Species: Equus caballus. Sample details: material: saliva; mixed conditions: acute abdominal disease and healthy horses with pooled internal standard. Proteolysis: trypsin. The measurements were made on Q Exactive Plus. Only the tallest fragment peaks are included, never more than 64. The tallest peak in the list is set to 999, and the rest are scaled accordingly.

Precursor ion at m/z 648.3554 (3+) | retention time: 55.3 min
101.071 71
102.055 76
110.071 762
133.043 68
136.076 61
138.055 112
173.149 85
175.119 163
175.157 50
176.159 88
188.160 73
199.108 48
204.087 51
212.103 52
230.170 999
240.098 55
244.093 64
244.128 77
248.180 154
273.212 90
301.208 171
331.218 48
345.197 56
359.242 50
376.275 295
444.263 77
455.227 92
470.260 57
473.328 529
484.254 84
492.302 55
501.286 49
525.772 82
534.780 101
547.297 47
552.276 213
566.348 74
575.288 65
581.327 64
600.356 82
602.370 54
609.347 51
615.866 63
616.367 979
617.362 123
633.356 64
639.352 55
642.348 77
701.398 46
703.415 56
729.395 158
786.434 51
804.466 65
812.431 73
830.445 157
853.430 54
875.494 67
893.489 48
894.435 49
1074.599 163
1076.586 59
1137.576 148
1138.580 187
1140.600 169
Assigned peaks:
  376.28 y1 +K[+229.1629]
  473.33 y2 +P
  602.37 y3 +E
  703.42 y4 +T
  804.47 y5 +T
  875.49 y6 +A
  444.26 b2 +[+229.1629]-VD
  501.29 b3 +G
  600.36 b4 +V
  729.40 b5 +E
  830.45 b6 +T
  484.25 b7++ +H
  534.78 b8++ +T
  812.43 b6-H2O
  525.77 b8-H2O++
  701.40 a5
  642.35 prec-H2O+++
  102.06 imm(E)
  110.07 imm(H)
  230.17 cleaved tag
Proposed peptides:
#1 [+229.1629]-VDGVETHTATTEPK[+229.1629], probability 0.99
Mods: a TMT 6/10/11-plex tag on the N-terminus and a TMT 6/10/11-plex tag on K14
Mass error: +1.6 ppm
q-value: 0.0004
Specificity: one end was not made by the enzyme
Order taken from the database: V1-D2